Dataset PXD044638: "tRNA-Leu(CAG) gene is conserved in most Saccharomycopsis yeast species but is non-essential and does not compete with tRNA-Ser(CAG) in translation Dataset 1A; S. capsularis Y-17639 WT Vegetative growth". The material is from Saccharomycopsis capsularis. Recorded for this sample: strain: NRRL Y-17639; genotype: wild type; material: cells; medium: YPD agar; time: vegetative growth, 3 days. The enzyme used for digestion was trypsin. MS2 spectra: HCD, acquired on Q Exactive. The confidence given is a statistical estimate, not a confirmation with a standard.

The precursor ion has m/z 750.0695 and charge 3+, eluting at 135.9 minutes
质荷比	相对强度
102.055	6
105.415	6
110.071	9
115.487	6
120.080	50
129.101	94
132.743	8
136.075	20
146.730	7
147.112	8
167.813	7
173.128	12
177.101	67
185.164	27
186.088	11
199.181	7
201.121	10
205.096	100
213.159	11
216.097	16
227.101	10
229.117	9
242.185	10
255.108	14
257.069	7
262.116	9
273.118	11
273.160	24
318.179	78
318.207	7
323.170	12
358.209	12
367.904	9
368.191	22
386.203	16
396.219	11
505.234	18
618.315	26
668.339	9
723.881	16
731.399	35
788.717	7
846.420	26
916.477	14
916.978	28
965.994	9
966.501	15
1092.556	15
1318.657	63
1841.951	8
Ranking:
1) GFLVGGASLKPEFVDIINSRE | 99%
Molecular formula: C102H162N26O31; Mass error: -1.4 ppm; Bond coverage: 10 of 20; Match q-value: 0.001; Residues whose order the peaks leave open: G1-F2, G5-L9, P11-E12, F13-V14, N18-E21
Matched peaks:
- immonium E, 102.055
- immonium F, 120.080
- internal SL-CO, 173.128
- a2+, 177.101
- internal LV-CO, 185.164
- internal GGA, 186.088
- internal SL, 201.121
- b2+, 205.096
- internal LV, 213.159
- internal GAS, 216.097
- internal PE, 227.101
- internal DI, 229.117
- internal LK, 242.185
- internal GGAS, 273.118
- b3+, 318.179
- y4+, 505.234
- y5+, 618.315
- y12++, 723.881
- y6+, 731.399
- y7+, 846.420
- y17++, 916.477
- y17++ isotope, 916.978
- y9+, 1092.556
- y11+, 1318.657